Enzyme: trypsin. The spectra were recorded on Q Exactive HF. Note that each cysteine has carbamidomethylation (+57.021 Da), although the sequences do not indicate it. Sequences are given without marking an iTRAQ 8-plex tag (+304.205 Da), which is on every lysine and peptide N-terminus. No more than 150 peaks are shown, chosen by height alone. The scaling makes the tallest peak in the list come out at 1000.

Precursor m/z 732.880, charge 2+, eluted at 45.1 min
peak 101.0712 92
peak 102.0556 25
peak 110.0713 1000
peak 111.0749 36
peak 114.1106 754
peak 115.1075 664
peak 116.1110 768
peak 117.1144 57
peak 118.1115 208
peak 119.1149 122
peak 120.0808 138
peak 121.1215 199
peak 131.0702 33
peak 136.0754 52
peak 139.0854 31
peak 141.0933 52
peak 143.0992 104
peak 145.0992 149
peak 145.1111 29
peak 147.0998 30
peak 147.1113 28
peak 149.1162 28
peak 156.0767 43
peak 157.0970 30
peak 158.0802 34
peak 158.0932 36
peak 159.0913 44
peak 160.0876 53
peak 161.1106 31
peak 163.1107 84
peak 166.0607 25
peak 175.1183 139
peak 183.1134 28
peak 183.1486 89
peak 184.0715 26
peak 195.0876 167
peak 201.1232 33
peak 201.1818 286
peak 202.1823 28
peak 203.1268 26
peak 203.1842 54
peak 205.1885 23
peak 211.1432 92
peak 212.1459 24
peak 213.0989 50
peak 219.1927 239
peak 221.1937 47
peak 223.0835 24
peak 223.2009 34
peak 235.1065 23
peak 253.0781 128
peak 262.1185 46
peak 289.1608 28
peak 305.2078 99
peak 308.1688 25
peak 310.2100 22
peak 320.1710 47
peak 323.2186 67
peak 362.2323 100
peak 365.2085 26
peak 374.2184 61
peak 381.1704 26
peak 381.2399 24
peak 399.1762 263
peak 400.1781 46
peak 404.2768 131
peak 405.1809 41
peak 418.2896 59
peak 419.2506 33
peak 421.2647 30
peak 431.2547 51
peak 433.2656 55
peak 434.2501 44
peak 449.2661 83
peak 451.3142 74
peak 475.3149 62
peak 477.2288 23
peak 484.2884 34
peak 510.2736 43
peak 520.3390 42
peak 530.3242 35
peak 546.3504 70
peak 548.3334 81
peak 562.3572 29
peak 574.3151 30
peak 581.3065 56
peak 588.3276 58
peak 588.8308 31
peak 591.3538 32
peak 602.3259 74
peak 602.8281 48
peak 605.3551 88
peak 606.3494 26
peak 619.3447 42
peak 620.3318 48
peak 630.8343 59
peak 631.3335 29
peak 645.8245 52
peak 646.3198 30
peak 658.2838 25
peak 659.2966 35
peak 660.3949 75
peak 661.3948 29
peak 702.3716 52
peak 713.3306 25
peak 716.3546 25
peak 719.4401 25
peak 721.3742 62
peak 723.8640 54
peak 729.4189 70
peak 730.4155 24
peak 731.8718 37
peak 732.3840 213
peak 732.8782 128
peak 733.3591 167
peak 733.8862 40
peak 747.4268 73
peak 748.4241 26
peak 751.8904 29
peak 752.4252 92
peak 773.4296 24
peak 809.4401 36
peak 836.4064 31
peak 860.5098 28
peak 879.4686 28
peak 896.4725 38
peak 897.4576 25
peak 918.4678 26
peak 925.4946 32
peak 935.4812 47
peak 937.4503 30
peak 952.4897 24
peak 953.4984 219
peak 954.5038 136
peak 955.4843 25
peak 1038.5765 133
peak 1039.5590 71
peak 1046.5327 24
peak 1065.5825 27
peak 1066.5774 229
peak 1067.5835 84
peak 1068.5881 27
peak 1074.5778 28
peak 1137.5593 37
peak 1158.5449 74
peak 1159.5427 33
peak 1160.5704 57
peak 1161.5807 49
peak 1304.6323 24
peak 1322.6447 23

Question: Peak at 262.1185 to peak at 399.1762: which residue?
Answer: Gap 137.0577: histidine (H), residue mass 137.0589.

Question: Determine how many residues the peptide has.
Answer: 12 residues.

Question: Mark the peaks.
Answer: 262.12 is y2+ +GW, 399.18 is y3+ +H, 713.33 is y7+, 362.23 is b1+ +G, 449.27 is b2+ +S, 548.33 is b3+ +V, 605.36 is b4+ +G, 752.43 is b5+ +F, 809.44 is b6+ +G, 896.47 is b7+ +S, 953.50 is b8+ +G, 1066.58 is b9+ +L, 602.33 is b10++ +H, 630.83 is b11++ +G, 431.25 is b2-H2O+, 530.32 is b3-H2O+, 935.48 is b8-H2O+, 421.26 is a2+, 520.34 is a3+, 732.88 is prec++, 308.17 is int(GLH), 110.07 is imm(H), 159.09 is imm(W), 114.11 is tag reporter, 115.11 is tag reporter, 116.11 is tag reporter, 117.11 is tag reporter, 118.11 is tag reporter, 119.11 is tag reporter, 121.12 is tag reporter, 111.07 is imm(H) M+1, 400.18 is y3+ M+1, 602.83 is b10++ M+1, 631.33 is b11++ M+1, 954.50 is b8+ M+1, 1067.58 is b9+ M+1, 1068.59 is b9+ M+2

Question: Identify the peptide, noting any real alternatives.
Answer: GSVGFGSGLHGW (secure)

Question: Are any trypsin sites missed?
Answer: No missed sites.

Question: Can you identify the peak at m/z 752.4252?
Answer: The peak at m/z 752.4252 is b5+: the first 5 residues (GSVGF), charge 1+.

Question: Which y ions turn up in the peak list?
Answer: y2, y3 and y7.